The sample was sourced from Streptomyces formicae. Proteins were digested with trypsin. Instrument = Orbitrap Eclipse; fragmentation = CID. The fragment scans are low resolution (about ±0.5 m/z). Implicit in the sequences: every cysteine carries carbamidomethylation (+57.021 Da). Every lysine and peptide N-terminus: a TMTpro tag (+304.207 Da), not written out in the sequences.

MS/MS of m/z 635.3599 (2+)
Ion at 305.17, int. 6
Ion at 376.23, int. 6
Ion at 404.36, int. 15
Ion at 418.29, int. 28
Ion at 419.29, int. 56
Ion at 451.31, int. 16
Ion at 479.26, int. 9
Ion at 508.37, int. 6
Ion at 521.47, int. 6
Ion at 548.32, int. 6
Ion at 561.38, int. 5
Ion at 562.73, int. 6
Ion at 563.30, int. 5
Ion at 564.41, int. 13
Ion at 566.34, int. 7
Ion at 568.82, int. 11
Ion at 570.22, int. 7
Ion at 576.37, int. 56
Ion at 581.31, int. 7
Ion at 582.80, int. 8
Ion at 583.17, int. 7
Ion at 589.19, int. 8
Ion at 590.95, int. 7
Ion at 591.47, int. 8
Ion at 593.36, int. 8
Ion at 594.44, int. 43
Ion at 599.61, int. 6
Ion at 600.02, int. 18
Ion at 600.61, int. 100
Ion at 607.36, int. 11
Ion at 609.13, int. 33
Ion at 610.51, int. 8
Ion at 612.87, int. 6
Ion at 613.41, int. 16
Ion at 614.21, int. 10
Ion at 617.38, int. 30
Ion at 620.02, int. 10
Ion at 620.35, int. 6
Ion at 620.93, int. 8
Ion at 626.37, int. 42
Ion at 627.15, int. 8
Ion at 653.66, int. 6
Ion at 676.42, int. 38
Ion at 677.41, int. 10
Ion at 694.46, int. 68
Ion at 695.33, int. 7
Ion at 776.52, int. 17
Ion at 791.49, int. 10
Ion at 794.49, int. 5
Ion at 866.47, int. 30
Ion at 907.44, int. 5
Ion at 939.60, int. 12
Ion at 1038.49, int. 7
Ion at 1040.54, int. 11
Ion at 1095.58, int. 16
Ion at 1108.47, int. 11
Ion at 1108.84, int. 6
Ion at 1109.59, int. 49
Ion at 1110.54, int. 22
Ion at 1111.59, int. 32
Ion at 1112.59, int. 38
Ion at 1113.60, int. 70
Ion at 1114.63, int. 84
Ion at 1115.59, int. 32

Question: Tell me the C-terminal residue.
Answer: Arginine, i.e. R.

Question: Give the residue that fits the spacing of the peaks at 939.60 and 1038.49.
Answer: The gap is 98.89, which matches valine (V), residue mass 99.07.

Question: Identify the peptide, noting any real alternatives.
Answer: VGDTVYVGR
ID confidence: 99%

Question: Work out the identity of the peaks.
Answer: b1 404.36, a3 548.32, b3 576.37, y5 593.36, prec-H2O 2+ 626.37, y6 694.46, y6 13C 695.33, b5 776.52, y7-H2O 791.49, y8 866.47, b6 939.60, b7 1038.49, b8 1095.58

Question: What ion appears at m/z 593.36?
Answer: The ion at m/z 593.36 is y5, corresponding to the last 5 residues (VYVGR), charge 1+.